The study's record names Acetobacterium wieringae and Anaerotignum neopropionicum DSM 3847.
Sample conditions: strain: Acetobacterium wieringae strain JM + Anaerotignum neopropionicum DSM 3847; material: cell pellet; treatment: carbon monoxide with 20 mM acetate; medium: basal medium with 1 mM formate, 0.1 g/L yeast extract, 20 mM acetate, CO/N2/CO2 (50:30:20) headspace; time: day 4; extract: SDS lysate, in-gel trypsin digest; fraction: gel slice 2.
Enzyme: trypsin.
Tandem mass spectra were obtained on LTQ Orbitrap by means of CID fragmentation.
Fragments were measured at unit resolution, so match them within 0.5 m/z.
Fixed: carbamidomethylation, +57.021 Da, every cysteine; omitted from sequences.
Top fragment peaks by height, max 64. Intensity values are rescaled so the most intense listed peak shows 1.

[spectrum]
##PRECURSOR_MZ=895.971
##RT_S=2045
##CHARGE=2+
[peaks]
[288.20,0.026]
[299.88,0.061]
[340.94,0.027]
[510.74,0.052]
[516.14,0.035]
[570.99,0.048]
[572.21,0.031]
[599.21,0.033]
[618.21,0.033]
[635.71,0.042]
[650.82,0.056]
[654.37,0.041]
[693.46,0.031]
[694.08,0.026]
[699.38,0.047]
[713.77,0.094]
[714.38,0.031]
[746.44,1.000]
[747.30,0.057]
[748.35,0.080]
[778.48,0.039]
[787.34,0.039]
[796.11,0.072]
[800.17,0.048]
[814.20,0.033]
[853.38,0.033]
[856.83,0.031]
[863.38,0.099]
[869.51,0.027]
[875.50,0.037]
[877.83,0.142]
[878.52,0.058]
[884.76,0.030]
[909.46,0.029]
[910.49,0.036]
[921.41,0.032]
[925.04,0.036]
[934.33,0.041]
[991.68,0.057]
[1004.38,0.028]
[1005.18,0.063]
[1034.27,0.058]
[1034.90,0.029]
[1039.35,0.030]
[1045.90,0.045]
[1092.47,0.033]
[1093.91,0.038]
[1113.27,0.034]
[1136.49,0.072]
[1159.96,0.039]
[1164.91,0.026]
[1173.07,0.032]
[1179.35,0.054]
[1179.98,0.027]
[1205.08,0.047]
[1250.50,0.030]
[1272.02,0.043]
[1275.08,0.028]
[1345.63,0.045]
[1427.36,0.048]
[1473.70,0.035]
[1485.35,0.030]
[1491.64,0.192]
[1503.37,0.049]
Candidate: SIVPSGASTGAFEAVELR
Confidence: firm
Also possible: none
Elemental formula: C78H127N21O27
Monoisotopic mass: 1789.9210 Da
Share of listed intensity explained: 40%
Bonds covered: 8 of 17
Protein's organism: Acetobacterium wieringae
Assignments: y2 288.20, y4 516.14, y7 863.38, y8 934.33, y10 1092.47, y12 1250.50, y13++ 654.37, y15 1491.64, y15++ 746.44, y15-H2O 1473.70, b11-H2O 910.49